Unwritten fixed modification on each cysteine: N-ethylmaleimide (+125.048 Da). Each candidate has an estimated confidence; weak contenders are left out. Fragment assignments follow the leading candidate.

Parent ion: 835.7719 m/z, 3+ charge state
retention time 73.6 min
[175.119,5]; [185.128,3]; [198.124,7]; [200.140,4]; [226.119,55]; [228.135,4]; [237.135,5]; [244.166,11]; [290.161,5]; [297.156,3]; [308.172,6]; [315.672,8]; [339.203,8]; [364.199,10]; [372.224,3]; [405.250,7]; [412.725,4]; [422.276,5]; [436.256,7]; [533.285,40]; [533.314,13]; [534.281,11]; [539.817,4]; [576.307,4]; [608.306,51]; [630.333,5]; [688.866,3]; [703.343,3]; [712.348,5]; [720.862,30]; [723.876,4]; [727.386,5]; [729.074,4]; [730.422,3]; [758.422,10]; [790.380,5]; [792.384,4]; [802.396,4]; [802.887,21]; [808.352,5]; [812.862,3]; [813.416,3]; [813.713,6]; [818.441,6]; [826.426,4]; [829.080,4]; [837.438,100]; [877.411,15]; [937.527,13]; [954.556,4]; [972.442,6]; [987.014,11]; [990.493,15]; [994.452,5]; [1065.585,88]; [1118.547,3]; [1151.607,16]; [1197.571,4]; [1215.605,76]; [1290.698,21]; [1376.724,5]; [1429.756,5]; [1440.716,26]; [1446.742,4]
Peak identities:
m/z 244.166: y2+ +PK
m/z 372.224: y3+ +Q
m/z 790.380: y7+
m/z 877.411: y8+ +S
m/z 990.493: y9+ +L
m/z 1118.547: y10+ +Q
m/z 1215.605: y11+ +P
m/z 608.306: y11++
m/z 1440.716: y13+ +PQ
m/z 720.862: y13++
m/z 987.014: y18++
m/z 237.135: b2+ +HV
m/z 308.172: b3+ +A
m/z 533.285: b5+ +PQ
m/z 630.333: b6+ +P
m/z 315.672: b6++
m/z 727.386: b7+ +P
m/z 364.199: b7++
m/z 412.725: b8++ +P
m/z 937.527: b9+ +L
m/z 1065.585: b10+ +Q
m/z 1290.698: b12+ +PQ
m/z 813.416: y8-CH4SO+
m/z 1151.607: y11-CH4SO+
m/z 576.307: y11-CH4SO++
m/z 1376.724: y13-CH4SO+
m/z 688.866: y13-CH4SO++
m/z 712.348: y13-NH3++
m/z 290.161: b3-H2O+
m/z 198.124: PQ-CO internal
m/z 226.119: PQ internal
m/z 297.156: APQ internal
m/z 339.203: PLQ internal
m/z 405.250: PPPL internal
m/z 436.256: PPLQ internal
Top hit: HVAPQPPPLQPQPQLSAM(+15.99)AEQPK, 0.99
Mods: oxidation on M18
Cleavages seen: 15 of 22
Protein match: E3 ubiquitin-protein ligase Hakai (Hakai, M9PBE2)
Position in protein: 264-286
Taxon: Drosophila melanogaster
Stretches of unproven order: H1-V2, P4-Q5, P11-Q12, A17-E20, P22-K23

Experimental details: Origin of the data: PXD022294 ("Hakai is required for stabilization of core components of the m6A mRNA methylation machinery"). Sample from Drosophila melanogaster. Sample details: strain: S2R+; material: cells; silac mix: Hakai knockdown (heavy) vs lacZ control knockdown (light), forward. Cleaved with trypsin. The instrument was Q Exactive Plus, and the fragmentation method was HCD.